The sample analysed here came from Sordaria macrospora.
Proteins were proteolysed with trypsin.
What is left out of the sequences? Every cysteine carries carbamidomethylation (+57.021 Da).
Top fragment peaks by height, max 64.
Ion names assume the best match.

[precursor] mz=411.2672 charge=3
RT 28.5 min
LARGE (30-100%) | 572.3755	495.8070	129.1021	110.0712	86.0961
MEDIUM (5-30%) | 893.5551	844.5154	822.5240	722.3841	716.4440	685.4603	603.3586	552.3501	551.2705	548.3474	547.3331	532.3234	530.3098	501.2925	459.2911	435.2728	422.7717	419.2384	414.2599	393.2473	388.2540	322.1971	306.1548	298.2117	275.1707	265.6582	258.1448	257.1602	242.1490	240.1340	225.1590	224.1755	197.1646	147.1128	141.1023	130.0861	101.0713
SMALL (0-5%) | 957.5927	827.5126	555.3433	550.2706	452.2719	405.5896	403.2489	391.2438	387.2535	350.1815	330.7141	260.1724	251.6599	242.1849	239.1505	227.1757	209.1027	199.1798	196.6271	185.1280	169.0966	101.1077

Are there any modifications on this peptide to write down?
No reportable modification.

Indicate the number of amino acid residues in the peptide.
Peptide length = 11 residues.

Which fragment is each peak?
ion	m/z
y1 +K	147.11
y2 +Q	275.17
y3 +L	388.25
y4 +A	459.29
y5 +L	572.38
y6 +L	685.46
y7 +H	822.52
y8 +A	893.56
y9^2 +P	495.81
y10^2 +L	552.35
b2 +KL	242.18
b5 +PAH	547.33
b6^2 +L	330.71
b7^2 +L	387.25
b8^2 +A	422.77
y1-H2O	129.10
y1-NH3	130.09
y2-H2O	257.16
y2-NH3	258.14
y5-NH3	555.34
y7-NH3^2	403.25
b2-H2O	224.18
b2-NH3	225.16
b4-NH3	393.25
b5-NH3	530.31
b5-NH3^2	265.66
b6-NH3^2	322.20
b8-NH3	827.51
b8-NH3^2	414.26
a1	101.11
prec-NH3^3	405.59
int PA-CO	141.10
int PA	169.10
int LA	185.13
int LL-CO	199.18
int AH	209.10
int LL	227.18
int LQ	242.15
int LLA	298.21
int PAH	306.15
int LPAH	419.24
int AHLL	435.27
int PAHLL	532.32
int PAHLLA	603.36
imm(L/I)	86.10
imm(Q)	101.07
imm(H)	110.07

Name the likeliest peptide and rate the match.
KLPAHLLALQK
ID confidence: firm, 99%

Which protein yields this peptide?
Eukaryotic translation initiation factor 5B (SMACR_01718, A0A8S9A5E6), residues 220 to 230.

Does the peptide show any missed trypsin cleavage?
missed=1; after K1.